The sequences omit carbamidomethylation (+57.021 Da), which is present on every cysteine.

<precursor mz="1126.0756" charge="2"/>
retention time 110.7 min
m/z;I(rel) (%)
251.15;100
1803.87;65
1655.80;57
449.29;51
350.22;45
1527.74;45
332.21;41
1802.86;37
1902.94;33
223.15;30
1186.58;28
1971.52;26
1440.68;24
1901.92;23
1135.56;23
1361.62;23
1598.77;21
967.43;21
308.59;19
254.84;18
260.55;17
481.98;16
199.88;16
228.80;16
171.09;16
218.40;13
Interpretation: HLVVFGASGFTGQFVTEEVAR (good, 90%)
Mods: none; Formula: C103H155N27O30; Monoisotopic mass: 2250.1433 Da; Backbone bonds with an ion: 7 of 20; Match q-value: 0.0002; Protein match: Saccharopine dehydrogenase-like oxidoreductase (SCCPDH, Q8NBX0); Cleavage: one end was not made by the enzyme; Order taken from the database: H1-L2, S8-T11, G12-R21
What each peak is: 223.15 (a2) | 251.15 (b2) | 332.21 (b3-H2O) | 350.22 (b3) | 449.29 (b4) | 1135.56 (y10) | 1527.74 (y14) | 1598.77 (y15) | 1655.80 (y16) | 1802.86 (y17) | 1803.87 (y17 isotope) | 1901.92 (y18) | 1902.94 (y18 isotope)

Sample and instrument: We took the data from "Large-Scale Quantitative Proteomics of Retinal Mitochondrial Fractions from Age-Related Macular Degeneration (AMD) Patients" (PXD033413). Sample species: Homo sapiens. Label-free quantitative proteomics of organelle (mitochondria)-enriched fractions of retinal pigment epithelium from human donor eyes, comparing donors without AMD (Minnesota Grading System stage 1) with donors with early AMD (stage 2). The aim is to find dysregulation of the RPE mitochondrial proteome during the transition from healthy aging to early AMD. Digestion enzyme: trypsin. Spectra from Orbitrap Fusion Lumos.